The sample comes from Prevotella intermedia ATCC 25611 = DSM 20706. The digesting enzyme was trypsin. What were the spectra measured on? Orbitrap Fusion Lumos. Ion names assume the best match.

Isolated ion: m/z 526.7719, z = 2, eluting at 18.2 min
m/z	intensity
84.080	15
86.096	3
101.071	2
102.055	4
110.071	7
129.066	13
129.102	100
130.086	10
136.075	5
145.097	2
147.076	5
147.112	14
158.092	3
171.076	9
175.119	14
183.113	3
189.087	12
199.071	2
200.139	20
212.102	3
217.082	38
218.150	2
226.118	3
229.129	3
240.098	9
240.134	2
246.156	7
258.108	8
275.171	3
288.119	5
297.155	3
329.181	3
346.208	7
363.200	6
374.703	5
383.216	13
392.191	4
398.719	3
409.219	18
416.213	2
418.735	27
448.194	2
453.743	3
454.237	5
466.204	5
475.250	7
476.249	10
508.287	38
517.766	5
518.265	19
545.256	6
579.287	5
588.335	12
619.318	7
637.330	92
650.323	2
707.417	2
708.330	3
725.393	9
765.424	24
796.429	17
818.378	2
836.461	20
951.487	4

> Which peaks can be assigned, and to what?
* 175.119 = y1
* 246.156 = y2
* 409.219 = y3
* 508.287 = y4
* 637.330 = y5
* 765.424 = y6
* 383.216 = y6^2+
* 836.461 = y7
* 418.735 = y7^2+
* 951.487 = y8
* 476.249 = y8^2+
* 217.082 = b2
* 288.119 = b3
* 416.213 = b4
* 545.256 = b5
* 158.092 = y1-17
* 229.129 = y2-17
* 392.191 = y3-17
* 619.318 = y5-18
* 374.703 = y6-17^2+
* 199.071 = b2-18
* 189.087 = a2
* 517.766 = parent-18^2+
* 200.139 = int. AK
* 329.181 = int. AKE
* 84.080 = imm K-17
* 102.055 = imm E
* 136.075 = imm Y

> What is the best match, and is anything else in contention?
TDAKEVYAR
Probability correct: 0.99